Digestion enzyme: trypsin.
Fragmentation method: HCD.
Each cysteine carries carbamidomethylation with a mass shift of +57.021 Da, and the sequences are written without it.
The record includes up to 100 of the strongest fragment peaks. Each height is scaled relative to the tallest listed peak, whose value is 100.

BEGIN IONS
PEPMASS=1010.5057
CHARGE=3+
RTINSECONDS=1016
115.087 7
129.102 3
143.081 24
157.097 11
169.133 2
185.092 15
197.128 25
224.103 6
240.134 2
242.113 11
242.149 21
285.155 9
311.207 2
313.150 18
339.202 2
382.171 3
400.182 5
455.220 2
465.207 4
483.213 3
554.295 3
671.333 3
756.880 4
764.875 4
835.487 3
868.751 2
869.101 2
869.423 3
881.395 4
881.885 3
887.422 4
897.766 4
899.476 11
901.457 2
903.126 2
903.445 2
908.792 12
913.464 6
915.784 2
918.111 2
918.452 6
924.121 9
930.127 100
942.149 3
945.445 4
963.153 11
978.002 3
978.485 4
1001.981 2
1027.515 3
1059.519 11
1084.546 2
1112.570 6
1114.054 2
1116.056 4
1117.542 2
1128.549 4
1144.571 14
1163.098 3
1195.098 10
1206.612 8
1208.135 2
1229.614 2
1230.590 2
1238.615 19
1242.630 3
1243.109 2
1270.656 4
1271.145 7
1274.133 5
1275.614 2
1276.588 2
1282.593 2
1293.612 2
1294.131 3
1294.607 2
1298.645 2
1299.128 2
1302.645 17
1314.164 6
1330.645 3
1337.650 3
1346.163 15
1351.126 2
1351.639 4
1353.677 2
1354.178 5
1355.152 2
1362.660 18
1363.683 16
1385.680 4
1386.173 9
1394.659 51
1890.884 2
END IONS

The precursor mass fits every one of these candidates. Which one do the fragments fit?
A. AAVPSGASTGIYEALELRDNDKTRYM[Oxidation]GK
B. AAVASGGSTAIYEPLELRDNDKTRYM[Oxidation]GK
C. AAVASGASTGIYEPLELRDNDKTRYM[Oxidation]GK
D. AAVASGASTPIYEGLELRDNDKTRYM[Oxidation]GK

A
A count of matched b and y ions gives 19 for A, 7 for B, 7 for C and 7 for D.

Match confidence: almost certain, 99%
Annotation: 930.13 [y25^3]; 1394.66 [y25^2]; 143.08 [b2]; 242.15 [b3]; 1238.62 [y21^2]; 313.15 [int. PSGA]; 1302.65 [y23^2]; 1346.16 [y24^2]; 1144.57 [y19^2]; 242.11 [int. PSG]; 1059.52 [y17^2]; 963.15 [y26^3]; 899.48 [y7]; 1195.10 [y20^2]; 1386.17 [y25-NH3^2]; 1206.61 [y21-CH4SO^2]; 115.09 [a2]; 913.46 [y15^2]; 1314.16 [y24-CH4SO^2]; 1112.57 [y19-CH4SO^2]; 224.10 [int. PSG-H2O]; 400.18 [int. PSGAS]; 1274.13 [y22^2]; 756.88 [y12^2]; 1116.06 [y18^2]; 1385.68 [y25-H2O^2]; 1128.55 [y9]; 978.00 [y16^2]; 554.30 [b7]; 129.10 [y1-H2O]; 1163.10 [y20-CH4SO^2]; 1294.13 [y23-NH3^2]; 1337.65 [y24-NH3^2]; 869.42 [y14-NH3^2]; 1027.52 [y17-CH4SO^2]; 1275.61 [b14]; 1229.61 [y21-H2O^2]; 339.20 [b4]; 311.21 [a4]; 1293.61 [y23-H2O^2]